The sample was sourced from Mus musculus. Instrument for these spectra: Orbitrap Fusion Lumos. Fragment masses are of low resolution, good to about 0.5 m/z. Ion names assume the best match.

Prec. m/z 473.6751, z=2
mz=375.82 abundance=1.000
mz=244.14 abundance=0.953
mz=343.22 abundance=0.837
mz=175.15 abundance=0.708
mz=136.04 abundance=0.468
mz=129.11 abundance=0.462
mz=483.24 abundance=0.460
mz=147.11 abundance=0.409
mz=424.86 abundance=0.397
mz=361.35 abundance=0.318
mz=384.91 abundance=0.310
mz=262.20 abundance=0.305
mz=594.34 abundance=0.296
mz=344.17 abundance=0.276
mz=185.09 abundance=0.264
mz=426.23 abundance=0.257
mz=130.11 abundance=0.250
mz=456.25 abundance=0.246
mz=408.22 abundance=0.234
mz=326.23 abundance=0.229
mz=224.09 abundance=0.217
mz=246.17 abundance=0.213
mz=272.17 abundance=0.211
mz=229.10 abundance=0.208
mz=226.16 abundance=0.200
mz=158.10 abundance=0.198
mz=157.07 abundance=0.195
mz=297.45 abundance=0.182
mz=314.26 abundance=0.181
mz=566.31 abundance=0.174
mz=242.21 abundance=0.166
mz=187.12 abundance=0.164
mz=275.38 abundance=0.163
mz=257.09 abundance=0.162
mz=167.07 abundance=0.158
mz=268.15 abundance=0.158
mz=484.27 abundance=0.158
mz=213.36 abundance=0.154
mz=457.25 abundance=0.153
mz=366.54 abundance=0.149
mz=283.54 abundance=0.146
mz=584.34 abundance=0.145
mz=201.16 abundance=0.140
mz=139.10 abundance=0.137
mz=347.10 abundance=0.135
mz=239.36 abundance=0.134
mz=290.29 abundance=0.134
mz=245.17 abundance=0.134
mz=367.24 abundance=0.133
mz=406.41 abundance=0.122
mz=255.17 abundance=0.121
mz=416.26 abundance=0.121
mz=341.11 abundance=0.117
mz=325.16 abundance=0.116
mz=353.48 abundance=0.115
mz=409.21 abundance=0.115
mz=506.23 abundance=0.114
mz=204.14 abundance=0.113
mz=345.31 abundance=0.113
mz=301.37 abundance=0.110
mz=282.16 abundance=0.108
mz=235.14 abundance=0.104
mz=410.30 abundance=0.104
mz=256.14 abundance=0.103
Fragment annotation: 175.15: y1 +R; 246.17: y2 +A; 343.22: y3 +P; 157.07: y1-H2O; 426.23: y4-H3PO4; 483.24: y5-H3PO4; 584.34: y6-H3PO4; 167.07: b2-H3PO4; 268.15: b3-H3PO4; 325.16: b4-H3PO4 or y3-H2O; 506.23: b5-H3PO4 or y4-H2O; 424.86: p-H3PO4 2+; 484.27: y5-H3PO4 isotope
Shortlist:
1. S(ph)PTGT(ph)PAR (very likely, 95%)
Modified residues: phosphorylation on S1 and phosphorylation on T5 | Formula: C32H57N11O18P2 | Source protein: Transformer-2 protein homolog alpha (Tra2a, Q6PFR5) | Organism: Mus musculus | Residues the ladder does not order: S1-T5